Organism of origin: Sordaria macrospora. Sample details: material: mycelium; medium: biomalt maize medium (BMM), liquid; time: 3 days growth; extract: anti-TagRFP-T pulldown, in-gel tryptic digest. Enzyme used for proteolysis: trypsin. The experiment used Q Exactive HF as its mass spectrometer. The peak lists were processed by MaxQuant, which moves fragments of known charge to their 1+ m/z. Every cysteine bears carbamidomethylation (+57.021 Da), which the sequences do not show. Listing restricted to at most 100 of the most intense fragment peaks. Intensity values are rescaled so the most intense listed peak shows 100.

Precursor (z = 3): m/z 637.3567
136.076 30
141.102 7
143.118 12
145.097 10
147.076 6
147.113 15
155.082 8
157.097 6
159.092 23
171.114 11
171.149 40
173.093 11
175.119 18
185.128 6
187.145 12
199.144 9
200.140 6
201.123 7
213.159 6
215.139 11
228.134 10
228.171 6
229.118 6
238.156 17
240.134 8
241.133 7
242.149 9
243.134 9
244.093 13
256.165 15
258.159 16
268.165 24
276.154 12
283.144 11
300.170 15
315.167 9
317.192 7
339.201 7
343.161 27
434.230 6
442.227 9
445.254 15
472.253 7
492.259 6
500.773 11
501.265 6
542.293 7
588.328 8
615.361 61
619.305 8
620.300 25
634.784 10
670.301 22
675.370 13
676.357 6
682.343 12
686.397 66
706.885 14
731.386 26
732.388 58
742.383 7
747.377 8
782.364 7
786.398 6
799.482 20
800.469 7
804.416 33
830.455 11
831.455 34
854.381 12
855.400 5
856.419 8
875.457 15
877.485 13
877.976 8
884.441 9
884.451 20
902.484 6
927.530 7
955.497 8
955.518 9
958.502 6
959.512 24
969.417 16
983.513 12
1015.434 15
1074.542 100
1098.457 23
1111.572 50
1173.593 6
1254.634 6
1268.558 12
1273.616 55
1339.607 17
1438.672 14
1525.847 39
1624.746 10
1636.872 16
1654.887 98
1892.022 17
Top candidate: [+27.9949]-KVELDRDVQIAGIQAAR - 0.75; K[+27.9949]VELDRDVQIAGIQAAR - 0.15
Positional isomers that this scan does not fully resolve.
Source protein: Band 7 domain-containing protein (SMACR_07504, A0A8S8ZGI3); Protein positions: 291-307; Protein's organism: Sordaria macrospora
Ions assigned for the leading candidate: 157.097 b1; 175.119 y1; 228.171 a2; 238.156 b2-18; 241.133 b4-17^2; 242.149 internal-IAG; 256.165 b2; 300.170 y3-17; 317.192 y3; 343.161 internal-DVQ; 445.254 y4; 492.259 b8^2; 615.361 y6; 686.397 y7; 706.885 y13^2; 799.482 y8; 877.485 y16^2; 884.451 b7; 927.530 y9; 955.518 a8; 983.513 b8; 1111.572 b9; 1525.847 y14; 1636.872 y15-18; 1654.887 y15